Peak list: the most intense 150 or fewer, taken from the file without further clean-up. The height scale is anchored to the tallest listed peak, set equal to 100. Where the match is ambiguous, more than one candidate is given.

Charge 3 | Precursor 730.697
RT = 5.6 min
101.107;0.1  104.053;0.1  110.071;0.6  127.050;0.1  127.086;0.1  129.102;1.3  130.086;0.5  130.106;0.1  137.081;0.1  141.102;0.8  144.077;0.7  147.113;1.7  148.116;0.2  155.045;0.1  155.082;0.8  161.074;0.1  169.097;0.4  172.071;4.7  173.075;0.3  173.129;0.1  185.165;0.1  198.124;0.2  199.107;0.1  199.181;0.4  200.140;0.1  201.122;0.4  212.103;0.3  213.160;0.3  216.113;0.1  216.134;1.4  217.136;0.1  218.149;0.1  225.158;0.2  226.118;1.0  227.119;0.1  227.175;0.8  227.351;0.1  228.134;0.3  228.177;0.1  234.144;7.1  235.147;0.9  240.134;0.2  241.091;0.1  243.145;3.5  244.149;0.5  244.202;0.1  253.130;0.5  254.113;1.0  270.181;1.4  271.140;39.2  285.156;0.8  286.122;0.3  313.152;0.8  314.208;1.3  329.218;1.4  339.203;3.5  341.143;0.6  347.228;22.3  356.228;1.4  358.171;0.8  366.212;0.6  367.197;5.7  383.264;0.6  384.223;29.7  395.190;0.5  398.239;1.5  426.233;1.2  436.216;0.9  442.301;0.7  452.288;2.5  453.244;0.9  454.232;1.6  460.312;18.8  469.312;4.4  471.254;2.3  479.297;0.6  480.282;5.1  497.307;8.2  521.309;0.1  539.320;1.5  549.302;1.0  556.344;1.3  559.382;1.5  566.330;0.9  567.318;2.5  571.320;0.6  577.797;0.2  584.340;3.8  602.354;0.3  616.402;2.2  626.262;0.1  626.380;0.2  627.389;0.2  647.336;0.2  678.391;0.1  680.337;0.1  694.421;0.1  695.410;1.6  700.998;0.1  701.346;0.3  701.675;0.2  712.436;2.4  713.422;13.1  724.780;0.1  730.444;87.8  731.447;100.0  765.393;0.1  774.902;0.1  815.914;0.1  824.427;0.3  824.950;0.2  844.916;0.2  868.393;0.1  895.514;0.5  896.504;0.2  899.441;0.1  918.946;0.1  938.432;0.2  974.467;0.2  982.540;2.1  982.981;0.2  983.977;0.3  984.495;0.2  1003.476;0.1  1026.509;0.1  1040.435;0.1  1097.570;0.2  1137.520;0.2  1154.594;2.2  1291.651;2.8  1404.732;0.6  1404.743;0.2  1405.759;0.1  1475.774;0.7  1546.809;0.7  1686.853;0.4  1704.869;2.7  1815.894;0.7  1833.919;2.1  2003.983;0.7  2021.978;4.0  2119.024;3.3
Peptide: APGMEGTAALHGDSPARPQQAK
ID confidence: 0.90
Modified residues: none
Calculated mass: 2189.0647 Da
Explained intensity: 7%
Backbone bonds with an ion: 17 of 21
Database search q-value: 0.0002
Observed mass: 2189.069 Da
Assigned peaks:
147.113  y1
218.149  y2
571.320  y5
895.514  y8
982.540  y9
1097.570  y10
1154.594  y11
577.797  y11(2+)
1291.651  y12
1404.732  y13
1475.774  y14
1546.809  y15
824.427  y16(2+)
1704.869  y17
1833.919  y18
982.981  y19(2+)
2021.978  y20
2119.024  y21
169.097  b2
226.118  b3
129.102  y1-H2O
130.086  y1-NH3
200.140  y2-H2O
201.122  y2-NH3
765.393  y15-NH3(2+)
815.914  y16-NH3(2+)
1686.853  y17-H2O
1815.894  y18-H2O
974.467  y19-NH3(2+)
2003.983  y20-H2O
626.262  b7-H2O
141.102  a2
198.124  a3
101.107  K immonium
104.053  M immonium
110.071  H immonium
130.106  y1-H2O isotope
148.116  y1 isotope
227.119  b3 isotope

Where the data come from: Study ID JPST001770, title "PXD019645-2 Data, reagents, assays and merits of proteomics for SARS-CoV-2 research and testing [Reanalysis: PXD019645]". The proteins had been digested by trypsin. Analysis was carried out on Orbitrap Fusion Lumos.